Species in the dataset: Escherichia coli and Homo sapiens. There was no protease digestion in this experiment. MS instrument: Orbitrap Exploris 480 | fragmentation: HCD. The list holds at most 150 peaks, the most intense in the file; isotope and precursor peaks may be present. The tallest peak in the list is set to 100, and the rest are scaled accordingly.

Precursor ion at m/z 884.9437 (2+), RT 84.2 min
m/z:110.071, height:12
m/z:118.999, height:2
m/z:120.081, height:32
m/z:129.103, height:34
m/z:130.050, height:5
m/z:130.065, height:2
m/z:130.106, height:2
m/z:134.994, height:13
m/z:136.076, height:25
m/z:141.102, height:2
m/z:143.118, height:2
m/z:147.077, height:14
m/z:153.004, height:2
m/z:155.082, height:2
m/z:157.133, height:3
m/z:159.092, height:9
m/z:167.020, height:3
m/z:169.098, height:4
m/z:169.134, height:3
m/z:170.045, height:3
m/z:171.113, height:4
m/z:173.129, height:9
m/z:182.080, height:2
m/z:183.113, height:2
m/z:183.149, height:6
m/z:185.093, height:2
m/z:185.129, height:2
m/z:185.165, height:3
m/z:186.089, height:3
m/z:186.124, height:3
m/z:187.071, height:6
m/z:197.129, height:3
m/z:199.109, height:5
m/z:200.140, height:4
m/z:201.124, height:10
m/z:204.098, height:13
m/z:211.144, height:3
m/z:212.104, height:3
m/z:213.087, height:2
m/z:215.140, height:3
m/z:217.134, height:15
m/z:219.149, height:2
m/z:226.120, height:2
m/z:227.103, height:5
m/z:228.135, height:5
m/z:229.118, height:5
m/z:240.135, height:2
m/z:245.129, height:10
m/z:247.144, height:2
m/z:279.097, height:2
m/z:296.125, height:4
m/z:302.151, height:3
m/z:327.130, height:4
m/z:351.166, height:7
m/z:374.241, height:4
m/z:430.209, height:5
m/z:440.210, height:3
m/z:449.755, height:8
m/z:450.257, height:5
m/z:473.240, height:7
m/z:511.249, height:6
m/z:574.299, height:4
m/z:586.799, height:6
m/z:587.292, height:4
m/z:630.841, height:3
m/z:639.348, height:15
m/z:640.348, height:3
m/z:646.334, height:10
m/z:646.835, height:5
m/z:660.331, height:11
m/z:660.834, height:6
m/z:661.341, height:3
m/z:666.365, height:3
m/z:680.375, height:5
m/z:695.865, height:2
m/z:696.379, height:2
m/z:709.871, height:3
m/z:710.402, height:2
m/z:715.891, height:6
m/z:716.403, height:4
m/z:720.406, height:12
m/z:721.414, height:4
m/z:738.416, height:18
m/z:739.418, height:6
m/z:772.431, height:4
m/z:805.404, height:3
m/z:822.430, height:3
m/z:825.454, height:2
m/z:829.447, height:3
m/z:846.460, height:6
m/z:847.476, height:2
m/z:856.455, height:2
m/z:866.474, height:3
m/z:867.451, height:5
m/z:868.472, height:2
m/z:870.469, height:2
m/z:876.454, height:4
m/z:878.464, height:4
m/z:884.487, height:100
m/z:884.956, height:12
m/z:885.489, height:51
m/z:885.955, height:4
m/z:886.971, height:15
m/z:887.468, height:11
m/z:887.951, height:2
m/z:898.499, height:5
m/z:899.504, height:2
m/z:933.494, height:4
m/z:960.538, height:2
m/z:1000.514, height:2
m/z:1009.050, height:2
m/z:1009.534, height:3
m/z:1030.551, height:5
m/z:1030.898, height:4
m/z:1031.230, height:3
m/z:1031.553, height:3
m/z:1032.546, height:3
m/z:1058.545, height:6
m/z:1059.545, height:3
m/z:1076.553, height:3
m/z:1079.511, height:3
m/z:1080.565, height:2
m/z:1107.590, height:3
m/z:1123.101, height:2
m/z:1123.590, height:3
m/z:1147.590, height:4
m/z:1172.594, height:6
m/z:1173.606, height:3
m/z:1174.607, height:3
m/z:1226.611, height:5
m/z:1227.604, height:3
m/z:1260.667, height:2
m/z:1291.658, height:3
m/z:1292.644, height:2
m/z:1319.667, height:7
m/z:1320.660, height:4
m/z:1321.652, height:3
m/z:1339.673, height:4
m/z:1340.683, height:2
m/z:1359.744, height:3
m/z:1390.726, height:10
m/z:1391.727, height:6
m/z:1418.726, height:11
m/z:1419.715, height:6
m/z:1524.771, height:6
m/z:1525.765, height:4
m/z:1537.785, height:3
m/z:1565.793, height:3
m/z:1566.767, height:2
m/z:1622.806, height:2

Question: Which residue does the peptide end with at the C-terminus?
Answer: Glutamine, i.e. Q.

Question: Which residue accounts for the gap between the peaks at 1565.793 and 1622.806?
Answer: The difference is 57.013, which corresponds to glycine (G), residue mass 57.021.

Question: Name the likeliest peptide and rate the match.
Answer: PFGQIFRPDNFVFGQ
Match probability: 0.99

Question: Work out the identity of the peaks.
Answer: 120.081 [imm F] | 130.050 [y1-NH3+] | 147.077 [y1+] | 186.089 [y2-H2O+] | 187.071 [y2-NH3+] | 204.098 [y2+] | 217.134 [a2+] | 245.129 [b2+] | 302.151 [b3+] | 327.130 [int(PDN)] | 351.166 [y3+] | 430.209 [b4+] | 586.799 [b10++] | 660.331 [b11++] | 660.834 [b11++ iso1] | 709.871 [b12++] | 829.447 [b7-NH3+] | 846.460 [b7+] | 1030.551 [a9+] | 1031.553 [a9+ iso1] | 1058.545 [b9+] | 1059.545 [b9+ iso1] | 1172.594 [b10+] | 1173.606 [b10+ iso1] | 1174.607 [b10+ iso2] | 1226.611 [y10+] | 1227.604 [y10+ iso1] | 1291.658 [a11+] | 1319.667 [b11+] | 1320.660 [b11+ iso1] | 1321.652 [b11+ iso2] | 1339.673 [y11+] | 1340.683 [y11+ iso1] | 1390.726 [a12+] | 1391.727 [a12+ iso1] | 1418.726 [b12+] | 1524.771 [y13+] | 1525.765 [y13+ iso1] | 1565.793 [b13+] | 1622.806 [b14+]
Probably co-isolated: TRAAFNSGKVDIVAINDPFIDLNY, charge 3, m/z 885.13; its peaks: 182.080 [y1+] | 296.125 [y2+] | 661.341 [b6+] | 933.494 [b9+] | 1147.590 [b11+] | 1260.667 [b12+] | 1359.744 [b13+]